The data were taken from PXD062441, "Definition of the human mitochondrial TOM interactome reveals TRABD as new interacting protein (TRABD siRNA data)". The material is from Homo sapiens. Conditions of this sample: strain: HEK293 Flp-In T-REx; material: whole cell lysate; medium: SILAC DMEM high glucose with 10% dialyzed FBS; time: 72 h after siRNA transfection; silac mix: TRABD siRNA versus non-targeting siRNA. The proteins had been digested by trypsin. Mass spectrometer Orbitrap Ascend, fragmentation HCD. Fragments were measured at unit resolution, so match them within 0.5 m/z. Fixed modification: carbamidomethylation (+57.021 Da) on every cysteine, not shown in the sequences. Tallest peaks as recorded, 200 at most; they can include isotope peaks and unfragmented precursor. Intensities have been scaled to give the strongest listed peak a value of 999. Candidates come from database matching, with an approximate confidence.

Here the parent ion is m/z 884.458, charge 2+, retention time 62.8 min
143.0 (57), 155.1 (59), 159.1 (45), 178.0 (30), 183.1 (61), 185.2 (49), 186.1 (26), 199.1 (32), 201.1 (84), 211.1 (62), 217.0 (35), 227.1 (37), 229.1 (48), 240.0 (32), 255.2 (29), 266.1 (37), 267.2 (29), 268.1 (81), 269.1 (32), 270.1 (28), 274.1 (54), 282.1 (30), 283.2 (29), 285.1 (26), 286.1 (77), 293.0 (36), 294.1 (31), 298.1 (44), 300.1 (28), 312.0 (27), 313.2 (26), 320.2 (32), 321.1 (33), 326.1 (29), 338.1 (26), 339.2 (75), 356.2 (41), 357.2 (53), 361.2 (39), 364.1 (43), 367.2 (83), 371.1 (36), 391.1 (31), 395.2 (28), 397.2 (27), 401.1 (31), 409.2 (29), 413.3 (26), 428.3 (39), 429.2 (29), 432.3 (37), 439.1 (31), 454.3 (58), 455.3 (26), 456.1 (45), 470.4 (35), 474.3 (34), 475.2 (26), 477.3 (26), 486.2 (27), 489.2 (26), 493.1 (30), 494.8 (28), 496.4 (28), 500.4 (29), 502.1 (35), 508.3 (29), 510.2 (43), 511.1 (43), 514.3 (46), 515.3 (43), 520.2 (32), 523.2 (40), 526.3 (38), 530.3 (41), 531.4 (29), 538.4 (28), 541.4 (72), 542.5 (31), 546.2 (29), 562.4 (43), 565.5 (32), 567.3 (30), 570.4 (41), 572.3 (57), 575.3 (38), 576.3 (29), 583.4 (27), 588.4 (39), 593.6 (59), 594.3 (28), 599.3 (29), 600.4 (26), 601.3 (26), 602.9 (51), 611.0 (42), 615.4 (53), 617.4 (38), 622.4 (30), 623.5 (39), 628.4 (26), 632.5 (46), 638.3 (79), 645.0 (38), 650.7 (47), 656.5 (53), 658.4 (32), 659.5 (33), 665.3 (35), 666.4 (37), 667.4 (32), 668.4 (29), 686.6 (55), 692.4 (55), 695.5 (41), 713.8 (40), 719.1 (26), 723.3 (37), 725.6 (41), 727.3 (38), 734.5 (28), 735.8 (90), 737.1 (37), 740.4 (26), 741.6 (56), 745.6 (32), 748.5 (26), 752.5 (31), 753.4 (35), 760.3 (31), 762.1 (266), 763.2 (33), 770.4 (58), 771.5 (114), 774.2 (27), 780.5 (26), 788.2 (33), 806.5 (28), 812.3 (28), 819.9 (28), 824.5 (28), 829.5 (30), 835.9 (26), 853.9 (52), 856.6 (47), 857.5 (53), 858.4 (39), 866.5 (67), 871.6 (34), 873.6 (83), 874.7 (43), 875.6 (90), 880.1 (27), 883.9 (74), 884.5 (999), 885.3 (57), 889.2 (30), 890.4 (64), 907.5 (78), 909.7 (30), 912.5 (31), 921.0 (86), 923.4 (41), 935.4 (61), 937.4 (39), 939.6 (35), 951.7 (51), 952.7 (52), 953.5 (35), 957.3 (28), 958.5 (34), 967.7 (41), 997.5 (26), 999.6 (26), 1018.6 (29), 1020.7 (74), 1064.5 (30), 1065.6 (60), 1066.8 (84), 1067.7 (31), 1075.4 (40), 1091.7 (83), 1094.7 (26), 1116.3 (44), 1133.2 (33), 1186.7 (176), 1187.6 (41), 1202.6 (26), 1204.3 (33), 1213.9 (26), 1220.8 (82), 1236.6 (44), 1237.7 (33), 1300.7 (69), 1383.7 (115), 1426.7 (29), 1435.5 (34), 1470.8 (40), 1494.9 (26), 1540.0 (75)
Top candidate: EVGVYEALK(+8.01)DDSWLK(+8.01) (confidence 0.99)
Modified residues: a heavy SILAC label on K9 and a heavy SILAC label on K15; Elemental formula: C68[13C]12H122N14[15N]4O26; Monoisotopic mass: 1766.9062 Da; Matched intensity: 16%; Organism: Homo sapiens
Assignments: 155.1 is y1; 268.1 is y2; 454.3 is y3; 541.4 is y4; 656.5 is y5; 771.5 is y6; 907.5 is y7; 1020.7 is y8; 1091.7 is y9; 1220.8 is y10; 1383.7 is y11; 1540.0 is y13; 229.1 is b2; 286.1 is b3; 748.5 is b7; 997.5 is b9; 211.1 is b2-H2O; 367.2 is b4-H2O; 530.3 is b5-H2O; 201.1 is a2; 875.6 is parent-H2O 2+; 159.1 is imm. W; 542.5 is y4 iso1